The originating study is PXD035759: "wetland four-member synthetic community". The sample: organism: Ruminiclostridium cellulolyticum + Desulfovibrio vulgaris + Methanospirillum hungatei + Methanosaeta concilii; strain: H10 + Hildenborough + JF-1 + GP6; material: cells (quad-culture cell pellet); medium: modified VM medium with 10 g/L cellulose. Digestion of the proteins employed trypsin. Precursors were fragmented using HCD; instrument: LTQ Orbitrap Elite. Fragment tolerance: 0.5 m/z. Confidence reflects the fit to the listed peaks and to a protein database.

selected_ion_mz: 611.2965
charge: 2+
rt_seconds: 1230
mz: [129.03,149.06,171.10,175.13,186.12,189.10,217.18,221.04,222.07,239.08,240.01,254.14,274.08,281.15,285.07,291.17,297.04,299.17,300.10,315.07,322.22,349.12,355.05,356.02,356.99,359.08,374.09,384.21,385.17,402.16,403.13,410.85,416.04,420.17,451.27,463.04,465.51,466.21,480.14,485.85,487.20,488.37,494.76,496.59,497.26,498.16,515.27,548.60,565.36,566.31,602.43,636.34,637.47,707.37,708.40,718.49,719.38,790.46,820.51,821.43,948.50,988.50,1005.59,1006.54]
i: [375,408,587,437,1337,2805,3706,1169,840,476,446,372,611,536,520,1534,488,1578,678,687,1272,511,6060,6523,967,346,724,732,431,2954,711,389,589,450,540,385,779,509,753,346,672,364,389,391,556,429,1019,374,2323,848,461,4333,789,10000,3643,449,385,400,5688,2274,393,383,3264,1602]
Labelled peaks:
y1	175.13
y2	322.22
y3	451.27
y4	565.36
y5	636.34
y6	707.37
y7	820.51
y7²⁺	410.85
y8	948.50
y9	1005.59
b2	217.18
b3	274.08
b4	402.16
b5	515.27
y9-NH3	988.50
b4-H2O	384.21
b5-H2O	497.26
a2	189.10
precursor-H2O²⁺	602.43
b4 iso1	403.13
y4 iso1	566.31
y5 iso1	637.47
y6 iso1	708.40
y7 iso1	821.43
y9 iso1	1006.54
Call: SEGQIAANEFR
Confidence: very high, 99%
Lower-ranked matches: -
Theoretical neutral mass: 1220.5786 Da
Precursor error: -0.1 ppm
Explained intensity: 59%
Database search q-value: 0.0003
Source protein: Small ribosomal subunit protein bS1 (rpsA, Q726F8)
Location: 60-70
Neutral mass: 1220.578 Da
Residues the ladder does not order: S1-E2